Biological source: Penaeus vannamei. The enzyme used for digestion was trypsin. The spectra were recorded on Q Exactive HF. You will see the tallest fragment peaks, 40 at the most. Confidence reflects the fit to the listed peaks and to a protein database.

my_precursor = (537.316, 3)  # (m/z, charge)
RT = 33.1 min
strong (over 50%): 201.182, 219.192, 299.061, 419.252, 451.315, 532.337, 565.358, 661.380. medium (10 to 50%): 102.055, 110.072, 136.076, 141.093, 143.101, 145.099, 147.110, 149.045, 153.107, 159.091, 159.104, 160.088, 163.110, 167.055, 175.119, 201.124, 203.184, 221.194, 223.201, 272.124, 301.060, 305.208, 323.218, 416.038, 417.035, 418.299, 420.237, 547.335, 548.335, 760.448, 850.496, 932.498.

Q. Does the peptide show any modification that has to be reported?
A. Yes - an iTRAQ 8-plex tag on the N-terminus and an iTRAQ 8-plex tag on K9.

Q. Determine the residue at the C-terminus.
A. K (lysine).

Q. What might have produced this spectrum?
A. [iTRAQ8plex]-NIEVGDLNK[iTRAQ8plex]
Match confidence: 0.99
Competing matches: none close

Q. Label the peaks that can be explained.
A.
- immonium E, 102.055
- VGD internal, 272.124
- b1, 419.252
- y1, 451.315
- b2, 532.337
- y2-NH3, 548.335
- y2, 565.358
- b3, 661.380
- b4, 760.448
- y5, 850.496
- b6, 932.498

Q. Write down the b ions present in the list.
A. b1, b2, b3, b4 and b6.

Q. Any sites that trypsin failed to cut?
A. No missed sites.